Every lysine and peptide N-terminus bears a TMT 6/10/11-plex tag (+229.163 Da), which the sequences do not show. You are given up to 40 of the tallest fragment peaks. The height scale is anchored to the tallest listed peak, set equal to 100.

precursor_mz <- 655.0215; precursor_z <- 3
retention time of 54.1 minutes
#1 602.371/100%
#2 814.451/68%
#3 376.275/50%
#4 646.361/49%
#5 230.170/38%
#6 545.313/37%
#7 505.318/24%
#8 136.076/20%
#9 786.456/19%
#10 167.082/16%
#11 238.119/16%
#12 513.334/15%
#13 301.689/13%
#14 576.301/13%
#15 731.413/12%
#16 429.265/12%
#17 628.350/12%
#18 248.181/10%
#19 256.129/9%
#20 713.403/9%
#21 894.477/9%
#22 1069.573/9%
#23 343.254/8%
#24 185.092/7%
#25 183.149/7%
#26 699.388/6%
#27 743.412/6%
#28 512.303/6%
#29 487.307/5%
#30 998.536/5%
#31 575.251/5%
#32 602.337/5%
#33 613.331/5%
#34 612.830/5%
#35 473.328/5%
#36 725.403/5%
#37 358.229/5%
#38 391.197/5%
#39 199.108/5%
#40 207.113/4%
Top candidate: ISDTPAPSAYEPEK, 99%
Elemental formula: C82[13C]8H141N17[15N]2O29 | Calculated mass: 1962.0352 Da | Share of listed intensity explained: 84% | Cleavages seen: 11 of 13 | Neutral mass: 1962.043 Da | Order not shown by the fragments: S2-D3, P7-S8
Assignments:
- 136.076: imm(Y)
- 167.082: int(PS-H2O)
- 185.092: int(PS)
- 199.108: int(TP)
- 230.170: tag ion
- 238.119: int(APS-H2O)
- 256.129: int(APS)
- 301.689: y3++
- 343.254: b1
- 376.275: y1
- 487.307: y2-H2O
- 505.318: y2
- 545.313: b3
- 602.371: y3
- 628.350: b4-H2O
- 646.361: b4
- 713.403: y4-H2O
- 725.403: b5-H2O
- 731.413: y4
- 743.412: b5
- 786.456: a6
- 814.451: b6
- 894.477: y5
- 998.536: b8
- 1069.573: b9

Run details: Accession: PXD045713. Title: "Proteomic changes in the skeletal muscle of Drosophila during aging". The sample comes from Drosophila melanogaster. The sample: run type: fraction series; strain: w1118; material: thorax (skeletal muscle), male; mixed conditions: age 1 week and 8 weeks; fraction: 8. Protease for the digest: trypsin. Fragmentation: HCD; instrument: Orbitrap Fusion.